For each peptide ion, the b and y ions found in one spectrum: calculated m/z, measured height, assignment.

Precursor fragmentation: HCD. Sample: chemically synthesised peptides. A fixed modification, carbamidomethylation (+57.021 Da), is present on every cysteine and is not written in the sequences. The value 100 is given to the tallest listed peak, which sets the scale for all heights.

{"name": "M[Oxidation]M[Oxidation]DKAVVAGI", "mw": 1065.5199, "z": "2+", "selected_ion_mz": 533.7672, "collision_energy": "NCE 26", "mz": [132.102,189.123,260.160,295.078,354.656,359.229,404.191,410.105,439.709,458.297,468.220,538.200,609.237,708.305,772.456,807.374,878.411,919.492,935.432], "intensity": [47,100,60,8,9,15,23,4,29,2,20,4,10,55,11,87,68,3,37], "annotation": ["y1","y2","y3","b2","b6++","y4","b7++","b3","b8++","y5","b9++","b4","b5","b6","y8","b7","b8","y9","b9"]}

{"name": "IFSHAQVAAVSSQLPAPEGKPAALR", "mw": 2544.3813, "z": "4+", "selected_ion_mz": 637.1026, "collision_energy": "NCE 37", "mz": [175.119,243.129,261.160,264.169,288.203,342.677,356.727,359.240,369.549,392.211,421.248,427.730,430.277,463.248,469.775,485.251,505.293,527.330,553.819,556.288,556.298,610.362,655.425,664.041,684.346,712.446,717.907,761.423,762.417,783.415,841.489,854.452,925.489,938.542,1009.579,1024.557,1106.632,1219.716,1326.680], "intensity": [10,1,3,3,2,3,3,2,2,4,3,6,2,6,100,5,14,49,37,11,11,13,3,1,21,24,2,3,2,18,8,21,29,37,9,7,46,3,1], "annotation": ["y1","b4++","b2","y5++","y2","b6++","y7++","y3","y11+++","b7++","y8++","b8++","y4","b9++","y9++","b4","y10++","y5","y11++","b5","b11++","y12++","y6","y20+++","b6","y7","y14++","y15++","y23+++","b7","y8","b8","b9","y9","y10","b10","y11","y12","b13"]}

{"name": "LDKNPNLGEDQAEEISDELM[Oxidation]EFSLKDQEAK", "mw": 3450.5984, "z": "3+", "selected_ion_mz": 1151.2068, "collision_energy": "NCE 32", "mz": [109.579,147.113,218.150,357.213,471.256,475.251,590.278,671.321,682.352,718.373,727.863,792.385,795.436,831.457,852.457,893.414,918.489,949.956,999.450,1065.557,1096.527,1114.517,1194.600,1295.623,1300.581,1329.092,1341.635,1385.634,1491.182,1553.708,1698.789,1785.821], "intensity": [3,12,19,14,100,25,41,8,9,28,9,11,27,14,7,7,33,7,7,24,13,9,22,7,9,12,17,7,34,11,7,13], "annotation": ["y2++","y1","y2","b3","b4","y4","y5","y11++","b6","y6","y12++","y13++","b7","y7","b8","y15++","y8","y16++","b18++","y9","b10","y19++","y10","b12","y22++","y23++","y11","y24++","y26++","b14","y14","y15"]}

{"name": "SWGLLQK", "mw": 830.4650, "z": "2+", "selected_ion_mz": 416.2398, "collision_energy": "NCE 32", "mz": [147.113,274.119,275.171,331.140,372.724,388.255,444.224,501.340,557.308,558.361,744.440], "intensity": [10,26,26,7,1,24,1,6,1,100,5], "annotation": ["y1","b2","y2","b3","y6++","y3","b4","y4","b5","y5","y6"]}